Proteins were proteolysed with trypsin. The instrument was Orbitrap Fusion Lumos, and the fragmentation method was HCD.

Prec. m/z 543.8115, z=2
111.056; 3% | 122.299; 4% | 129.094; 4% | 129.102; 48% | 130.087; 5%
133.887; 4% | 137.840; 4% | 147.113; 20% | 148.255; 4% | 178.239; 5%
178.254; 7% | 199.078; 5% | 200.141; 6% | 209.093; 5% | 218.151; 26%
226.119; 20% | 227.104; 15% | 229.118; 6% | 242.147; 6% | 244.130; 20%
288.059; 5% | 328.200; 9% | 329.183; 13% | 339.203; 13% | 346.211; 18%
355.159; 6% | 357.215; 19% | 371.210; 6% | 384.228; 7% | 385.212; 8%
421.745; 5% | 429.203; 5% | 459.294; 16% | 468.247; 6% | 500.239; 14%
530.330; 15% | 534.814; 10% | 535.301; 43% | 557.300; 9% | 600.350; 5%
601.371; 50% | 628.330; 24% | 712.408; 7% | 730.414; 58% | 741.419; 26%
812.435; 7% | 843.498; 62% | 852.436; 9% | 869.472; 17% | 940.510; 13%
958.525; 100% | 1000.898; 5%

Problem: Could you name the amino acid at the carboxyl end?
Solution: K (lysine).

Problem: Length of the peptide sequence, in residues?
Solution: It has 10 residues.

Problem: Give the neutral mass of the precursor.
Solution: Using (m/z − 1.00728) × 2, the mass is 1085.608 Da.

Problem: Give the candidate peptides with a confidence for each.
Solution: KDIEAALQAK 0.99

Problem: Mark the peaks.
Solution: y1 +K (147.11), y2 +A (218.15), y3 +Q (346.21), y4 +L (459.29), y5 +A (530.33), y6 +A (601.37), y7 +E (730.41), y8 +I (843.50), y9 +D (958.53), b2 +KD (244.13), b3 +I (357.22), b5 +EA (557.30), b6 +A (628.33), b7 +L (741.42), b7^2 (371.21), b8 +Q (869.47), b9 +A (940.51), y1-H2O (129.10), y1-NH3 (130.09), y2-H2O (200.14), y3-H2O (328.20), y3-NH3 (329.18), y7-H2O (712.41), b2-H2O (226.12), b2-NH3 (227.10), b3-H2O (339.20), b4-H2O (468.25), b8-NH3 (852.44), p-H2O^2 (534.81), p-NH3^2 (535.30), int DI (229.12), int AALQ (384.23), int IEAA (385.21), int DIEA (429.20)

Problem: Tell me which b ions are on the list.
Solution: b2, b3, b5, b6, b7, b8 and b9.

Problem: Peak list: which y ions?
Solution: y1, y2, y3, y4, y5, y6, y7, y8 and y9.

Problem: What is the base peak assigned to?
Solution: The ion observed at m/z 958.525 is y9. It represents the last 9 residues (DIEAALQAK), charge 1+.

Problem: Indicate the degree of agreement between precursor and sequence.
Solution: m/z calculated: 543.8113. Resulting error: +0.3 ppm.